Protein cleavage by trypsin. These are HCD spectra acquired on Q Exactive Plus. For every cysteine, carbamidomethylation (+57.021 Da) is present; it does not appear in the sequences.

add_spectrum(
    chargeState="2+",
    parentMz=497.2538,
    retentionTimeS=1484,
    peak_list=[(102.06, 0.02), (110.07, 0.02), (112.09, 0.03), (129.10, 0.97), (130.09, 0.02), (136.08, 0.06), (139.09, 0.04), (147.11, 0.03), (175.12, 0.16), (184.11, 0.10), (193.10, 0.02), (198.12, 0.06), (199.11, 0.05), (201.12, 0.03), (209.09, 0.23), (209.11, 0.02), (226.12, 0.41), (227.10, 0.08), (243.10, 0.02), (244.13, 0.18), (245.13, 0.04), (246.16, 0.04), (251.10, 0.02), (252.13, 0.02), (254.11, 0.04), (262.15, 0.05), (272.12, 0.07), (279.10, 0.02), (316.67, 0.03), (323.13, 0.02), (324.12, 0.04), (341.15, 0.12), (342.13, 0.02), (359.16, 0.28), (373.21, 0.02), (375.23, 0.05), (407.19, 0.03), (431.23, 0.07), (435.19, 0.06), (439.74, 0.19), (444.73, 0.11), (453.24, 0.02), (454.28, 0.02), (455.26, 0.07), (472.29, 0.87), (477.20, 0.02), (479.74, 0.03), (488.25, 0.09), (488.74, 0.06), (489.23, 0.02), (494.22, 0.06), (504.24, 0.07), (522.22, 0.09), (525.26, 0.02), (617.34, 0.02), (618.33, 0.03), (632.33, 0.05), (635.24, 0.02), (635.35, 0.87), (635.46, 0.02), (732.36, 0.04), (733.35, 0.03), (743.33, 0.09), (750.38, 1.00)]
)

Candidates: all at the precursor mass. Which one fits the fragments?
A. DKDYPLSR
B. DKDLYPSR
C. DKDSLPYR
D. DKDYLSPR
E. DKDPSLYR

A, namely DKDYPLSR.

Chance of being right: 0.99
Peaks accounted for:
- immonium R-NH3, 112.09
- immonium Y, 136.08
- y1, 175.12
- int(LS), 201.12
- b2-H2O, 226.12
- b2-NH3, 227.10
- b2, 244.13
- y2-NH3, 245.13
- int(DY-CO), 251.10
- y2, 262.15
- int(DY), 279.10
- b3-H2O, 341.15
- b3-NH3, 342.13
- b3, 359.16
- y3, 375.23
- int(KDY), 407.19
- y7-NH3^2, 431.23
- y7^2, 439.74
- y4-H2O, 454.28
- y4-NH3, 455.26
- y4, 472.29
- precursor-H2O^2, 488.25
- precursor-NH3^2, 488.74
- int(DYPL), 489.23
- a4, 494.22
- int(KDYP), 504.24
- b4, 522.22
- y5-H2O, 617.34
- y5-NH3, 618.33
- y5, 635.35
- b6, 732.36
- y6-NH3, 733.35
- y6, 750.38